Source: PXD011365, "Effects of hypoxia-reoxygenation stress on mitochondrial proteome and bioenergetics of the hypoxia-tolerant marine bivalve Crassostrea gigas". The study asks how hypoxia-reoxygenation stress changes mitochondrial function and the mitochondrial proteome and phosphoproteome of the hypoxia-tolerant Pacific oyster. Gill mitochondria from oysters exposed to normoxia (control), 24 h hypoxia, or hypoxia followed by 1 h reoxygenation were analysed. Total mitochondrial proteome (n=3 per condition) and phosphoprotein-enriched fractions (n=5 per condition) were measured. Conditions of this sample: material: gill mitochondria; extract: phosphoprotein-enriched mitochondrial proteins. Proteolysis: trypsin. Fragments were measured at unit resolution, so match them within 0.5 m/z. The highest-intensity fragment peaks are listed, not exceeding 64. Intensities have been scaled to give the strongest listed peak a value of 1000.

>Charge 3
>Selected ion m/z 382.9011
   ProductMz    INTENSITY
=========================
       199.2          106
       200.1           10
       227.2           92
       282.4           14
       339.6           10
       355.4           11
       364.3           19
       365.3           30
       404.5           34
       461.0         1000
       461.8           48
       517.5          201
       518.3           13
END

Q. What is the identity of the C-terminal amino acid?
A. Arginine, written R.

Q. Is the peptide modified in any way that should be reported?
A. No modifications to list.

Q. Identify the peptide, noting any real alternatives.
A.
1. ILIEDFIKR - very high

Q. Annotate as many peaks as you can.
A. 199.2 [a2+]; 227.2 [b2+]; 404.5 [y6++]; 461.0 [y7++]; 517.5 [y8++]